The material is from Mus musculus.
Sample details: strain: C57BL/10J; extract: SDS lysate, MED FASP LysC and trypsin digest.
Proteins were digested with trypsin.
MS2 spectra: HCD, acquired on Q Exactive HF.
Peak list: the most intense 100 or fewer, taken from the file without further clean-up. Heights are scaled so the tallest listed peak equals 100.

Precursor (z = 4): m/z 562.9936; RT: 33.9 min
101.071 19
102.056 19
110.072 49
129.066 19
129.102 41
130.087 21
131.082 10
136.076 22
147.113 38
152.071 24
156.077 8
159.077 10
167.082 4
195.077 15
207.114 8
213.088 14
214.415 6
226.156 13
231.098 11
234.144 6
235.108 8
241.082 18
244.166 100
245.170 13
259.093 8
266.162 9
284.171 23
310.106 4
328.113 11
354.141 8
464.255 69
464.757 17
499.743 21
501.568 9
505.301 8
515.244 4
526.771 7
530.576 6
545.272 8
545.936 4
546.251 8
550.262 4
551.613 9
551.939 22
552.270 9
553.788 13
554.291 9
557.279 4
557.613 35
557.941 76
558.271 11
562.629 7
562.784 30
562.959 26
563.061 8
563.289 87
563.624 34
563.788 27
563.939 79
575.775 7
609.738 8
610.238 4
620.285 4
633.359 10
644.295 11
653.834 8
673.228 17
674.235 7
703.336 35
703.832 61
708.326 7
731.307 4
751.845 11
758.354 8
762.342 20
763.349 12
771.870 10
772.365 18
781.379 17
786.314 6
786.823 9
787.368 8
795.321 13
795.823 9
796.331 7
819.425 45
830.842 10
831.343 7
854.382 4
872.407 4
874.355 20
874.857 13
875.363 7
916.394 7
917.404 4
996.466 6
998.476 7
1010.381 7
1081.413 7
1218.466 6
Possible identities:
1. EESAEELHAAEHPDDTEDPK | 90%
Formula: C92H137N25O41
Precursor mass error: +2.2 ppm
Bonds covered: 6 of 19
Neutral mass: 2247.945 Da
Fragment ions: 147.113 y1, 244.166 y2, 916.394 y8, 731.307 y13^2, 259.093 b2, 830.842 b15^2, 129.102 y1-18, 130.087 y1-17, 226.156 y2-18, 241.082 b2-18, 328.113 b3-18, 102.056 a1, 231.098 a2, 673.228 int. PDDTED, 110.072 imm H, 245.170 y2+i, 674.235 int. PDDTED+i, 831.343 b15^2+i, 917.404 y8+i